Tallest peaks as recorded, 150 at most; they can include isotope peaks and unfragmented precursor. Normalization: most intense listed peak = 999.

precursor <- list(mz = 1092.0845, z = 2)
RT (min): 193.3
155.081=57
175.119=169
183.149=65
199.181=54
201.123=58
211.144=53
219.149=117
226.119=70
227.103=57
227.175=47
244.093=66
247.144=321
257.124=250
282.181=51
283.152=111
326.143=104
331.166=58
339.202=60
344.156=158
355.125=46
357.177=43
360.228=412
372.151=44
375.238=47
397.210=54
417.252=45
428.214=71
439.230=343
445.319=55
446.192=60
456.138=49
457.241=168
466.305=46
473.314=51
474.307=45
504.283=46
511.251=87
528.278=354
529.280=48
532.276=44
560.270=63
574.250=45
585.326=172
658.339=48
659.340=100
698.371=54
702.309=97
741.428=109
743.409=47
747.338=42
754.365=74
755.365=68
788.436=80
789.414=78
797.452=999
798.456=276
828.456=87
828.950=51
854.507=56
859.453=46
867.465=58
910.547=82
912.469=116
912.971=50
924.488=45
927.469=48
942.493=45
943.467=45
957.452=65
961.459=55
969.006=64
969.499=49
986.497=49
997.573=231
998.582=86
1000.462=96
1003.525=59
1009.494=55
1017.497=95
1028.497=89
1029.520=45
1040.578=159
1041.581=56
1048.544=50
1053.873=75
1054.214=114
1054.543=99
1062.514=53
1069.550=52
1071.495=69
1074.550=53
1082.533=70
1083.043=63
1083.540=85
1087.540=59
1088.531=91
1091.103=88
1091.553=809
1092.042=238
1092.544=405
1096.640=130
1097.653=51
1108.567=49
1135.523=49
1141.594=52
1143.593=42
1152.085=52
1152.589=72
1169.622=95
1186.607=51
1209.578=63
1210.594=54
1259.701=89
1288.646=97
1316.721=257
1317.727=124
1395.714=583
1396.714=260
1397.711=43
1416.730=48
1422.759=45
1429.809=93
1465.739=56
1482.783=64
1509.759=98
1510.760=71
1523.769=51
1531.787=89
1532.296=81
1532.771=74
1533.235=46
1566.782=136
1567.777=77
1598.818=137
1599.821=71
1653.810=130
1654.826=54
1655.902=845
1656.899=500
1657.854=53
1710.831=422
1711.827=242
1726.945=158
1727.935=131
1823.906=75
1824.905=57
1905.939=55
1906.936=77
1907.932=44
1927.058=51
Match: FVLIGSGNPEEGELRPQLLD
Est. probability: 0.90
Precursor mass error: +12.6 ppm | Explained intensity: 26% | Backbone bonds with an ion: 14 of 19 | Precursor neutral mass: 2182.154 Da
Marked peaks:
219.149,a2
247.144,b2
339.202,internal PQL
360.228,b3
445.319,a4
473.314,b4
585.326,y5
741.428,y6
788.436,b8
854.507,y7
867.465,b9-H2O
912.469,b17 2+
912.971,b17 2+ iso1
969.006,b18 2+
969.499,b18 2+ iso1
1040.578,y9
1041.581,y9 iso1
1169.622,y10
1395.714,y12
1396.714,y12 iso1
1397.711,y12 iso2
1509.759,y13
1510.760,y13 iso1
1566.782,y14
1567.777,y14 iso1
1598.818,b15
1599.821,b15 iso1
1653.810,y15
1654.826,y15 iso1
1710.831,y16
1711.827,y16 iso1

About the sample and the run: The sample: organism: Synechococcus; treatment: cyanophage infection. The sample was digested using trypsin. Spectra were acquired by HCD fragmentation; the instrument was Q Exactive.